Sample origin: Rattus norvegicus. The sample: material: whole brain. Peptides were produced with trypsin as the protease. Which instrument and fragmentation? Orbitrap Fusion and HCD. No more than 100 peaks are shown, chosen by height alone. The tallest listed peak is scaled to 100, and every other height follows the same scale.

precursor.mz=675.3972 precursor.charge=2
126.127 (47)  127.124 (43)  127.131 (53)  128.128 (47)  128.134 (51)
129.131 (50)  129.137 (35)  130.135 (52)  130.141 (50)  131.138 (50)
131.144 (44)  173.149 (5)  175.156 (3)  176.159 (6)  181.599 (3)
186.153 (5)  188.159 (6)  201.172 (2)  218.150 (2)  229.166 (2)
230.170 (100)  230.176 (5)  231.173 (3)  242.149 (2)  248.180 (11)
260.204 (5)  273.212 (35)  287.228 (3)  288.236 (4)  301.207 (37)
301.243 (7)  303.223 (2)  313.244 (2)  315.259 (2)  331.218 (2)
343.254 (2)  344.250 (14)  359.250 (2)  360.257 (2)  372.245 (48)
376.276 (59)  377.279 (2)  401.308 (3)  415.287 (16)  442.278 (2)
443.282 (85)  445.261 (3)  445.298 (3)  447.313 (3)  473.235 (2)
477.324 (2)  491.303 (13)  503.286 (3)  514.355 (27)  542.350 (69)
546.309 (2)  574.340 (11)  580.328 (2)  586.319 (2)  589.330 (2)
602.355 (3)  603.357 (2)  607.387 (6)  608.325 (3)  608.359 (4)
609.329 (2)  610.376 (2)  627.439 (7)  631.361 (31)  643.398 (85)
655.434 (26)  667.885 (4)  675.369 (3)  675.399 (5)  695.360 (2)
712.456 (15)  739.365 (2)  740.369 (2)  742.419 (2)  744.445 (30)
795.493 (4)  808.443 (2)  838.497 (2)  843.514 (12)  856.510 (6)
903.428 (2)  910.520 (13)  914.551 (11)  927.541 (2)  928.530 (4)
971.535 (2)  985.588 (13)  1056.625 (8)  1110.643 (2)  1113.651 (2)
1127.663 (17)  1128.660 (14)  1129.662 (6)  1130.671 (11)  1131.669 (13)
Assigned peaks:
376.276 → y1+ +K[+229.1629]
491.303 → y2+ +D
695.360 → y4+ +GM[+15.9949]
808.443 → y5+ +L
301.207 → b1+ +[+229.1629]-A
372.245 → b2+ +A
443.282 → b3+ +A
542.350 → b4+ +V
655.434 → b5+ +L
712.456 → b6+ +G
359.250 → y1-NH3+
574.340 → y3-CH4SO+
631.361 → y4-CH4SO+
744.445 → y5-CH4SO+
843.514 → y6-CH4SO+
914.551 → y7-CH4SO+
985.588 → y8-CH4SO+
795.493 → b7-CH4SO+
910.520 → b8-CH4SO+
273.212 → a1+
344.250 → a2+
415.287 → a3+
514.355 → a4+
627.439 → a5+
643.398 → prec-CH4SO++
675.399 → prec++
242.149 → internal-AAV
230.170 → tag ion
126.127 → tag reporter
127.124 → tag reporter
127.131 → tag reporter
128.128 → tag reporter
128.134 → tag reporter
129.131 → tag reporter
129.137 → tag reporter
130.135 → tag reporter
130.141 → tag reporter
131.138 → tag reporter
131.144 → tag reporter
231.173 → tag ion M+1
377.279 → y1+ M+1
Rank 1: [+229.1629]-AAAVLGM[+15.9949]DK[+229.1629] [99%]
Modified residues: a TMT 6/10/11-plex tag on the N-terminus, oxidation on M7 and a TMT 6/10/11-plex tag on K9 | Elemental formula: C53[13C]8H106N12[15N]2O17S | Precursor error: +0.6 ppm | Share of listed intensity explained: 85% | Backbone bonds with an ion: 8 of 8 | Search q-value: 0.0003 | From protein: Huntingtin (Htt, P51111) | Location: 2717-2725 | Protein's organism: Rattus norvegicus | Observed mass: 1348.780 Da | Order taken from the database: none